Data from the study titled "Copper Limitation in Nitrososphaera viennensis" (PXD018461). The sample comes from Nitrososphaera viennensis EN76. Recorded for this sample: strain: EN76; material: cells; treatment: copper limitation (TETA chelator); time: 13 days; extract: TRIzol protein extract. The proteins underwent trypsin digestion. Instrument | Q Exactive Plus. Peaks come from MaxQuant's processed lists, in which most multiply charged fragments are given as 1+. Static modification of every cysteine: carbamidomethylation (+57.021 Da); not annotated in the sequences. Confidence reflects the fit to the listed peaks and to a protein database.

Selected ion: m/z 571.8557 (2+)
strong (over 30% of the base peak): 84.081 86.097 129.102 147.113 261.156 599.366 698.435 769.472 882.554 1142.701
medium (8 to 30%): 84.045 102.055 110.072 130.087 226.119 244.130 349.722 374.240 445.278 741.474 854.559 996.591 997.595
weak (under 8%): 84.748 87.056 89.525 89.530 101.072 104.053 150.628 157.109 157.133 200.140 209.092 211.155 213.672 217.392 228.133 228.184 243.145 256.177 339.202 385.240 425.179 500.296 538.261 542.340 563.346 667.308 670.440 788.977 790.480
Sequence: RVPFVVALNK
Confidence: 0.99
PTMs: none
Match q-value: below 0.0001
Protein: Probable translation initiation factor IF-2 (aIF-2, A0A060HQ01)
Residues the ladder does not order: R1-V2
Matched peaks: 84.081 is immonium K-NH3 | 86.097 is immonium L/I | 87.056 is immonium N | 129.102 is y1-H2O | 130.087 is y1-NH3 | 147.113 is y1 | 200.140 is int. LN-CO | 228.133 is int. LN | 228.184 is a2 | 243.145 is y2-H2O | 244.130 is y2-NH3 | 256.177 is b2 | 261.156 is y2 | 349.722 is b6++ | 374.240 is y3 | 385.240 is b7++ | 445.278 is y4 | 500.296 is b4 | 563.346 is precursor-NH3++ | 599.366 is b5 | 670.440 is a6 | 698.435 is b6 | 741.474 is a7 | 769.472 is b7 | 790.480 is y7 | 854.559 is a8 | 882.554 is b8 | 996.591 is b9 | 997.595 is b9 isotope | 1142.701 is precursor